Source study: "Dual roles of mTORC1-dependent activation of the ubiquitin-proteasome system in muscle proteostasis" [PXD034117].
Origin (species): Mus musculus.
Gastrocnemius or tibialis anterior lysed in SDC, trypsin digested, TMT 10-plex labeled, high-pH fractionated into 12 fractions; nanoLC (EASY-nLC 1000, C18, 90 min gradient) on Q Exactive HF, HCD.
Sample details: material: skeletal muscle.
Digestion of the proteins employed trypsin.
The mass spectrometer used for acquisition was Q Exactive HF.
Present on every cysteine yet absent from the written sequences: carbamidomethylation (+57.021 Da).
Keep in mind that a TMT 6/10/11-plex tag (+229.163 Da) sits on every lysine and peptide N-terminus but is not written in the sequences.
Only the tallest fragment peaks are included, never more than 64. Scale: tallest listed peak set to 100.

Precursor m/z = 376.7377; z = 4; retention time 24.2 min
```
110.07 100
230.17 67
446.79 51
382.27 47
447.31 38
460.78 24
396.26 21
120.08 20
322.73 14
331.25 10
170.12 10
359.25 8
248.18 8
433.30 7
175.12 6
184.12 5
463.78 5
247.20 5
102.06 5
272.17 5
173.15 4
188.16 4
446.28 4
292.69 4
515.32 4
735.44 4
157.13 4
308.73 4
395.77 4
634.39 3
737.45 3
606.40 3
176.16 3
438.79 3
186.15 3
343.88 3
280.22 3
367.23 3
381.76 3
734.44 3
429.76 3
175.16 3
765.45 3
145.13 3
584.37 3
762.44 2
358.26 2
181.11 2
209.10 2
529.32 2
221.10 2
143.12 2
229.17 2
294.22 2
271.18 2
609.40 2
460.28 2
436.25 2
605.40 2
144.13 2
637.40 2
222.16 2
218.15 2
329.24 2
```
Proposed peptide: KGFEHAK [98%]
Elemental formula: C61[13C]12H117N14[15N]3O16
Monoisotopic mass: 1502.9178 Da
Intensity explained: 54%
Cleavages seen: 5 of 6
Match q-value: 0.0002
Matched peaks: 110.07 imm(H); 230.17 whole tag; 447.31 y2; 460.78 b4 2+; 396.26 b3 2+; 120.08 imm(F); 322.73 b2 2+; 359.25 y1-NH3; 102.06 imm(E); 292.69 y3 2+; 584.37 y3; 358.26 y1-H2O; 181.11 internal HA-CO; 209.10 internal HA; 529.32 b5 2+; 294.22 b1 2+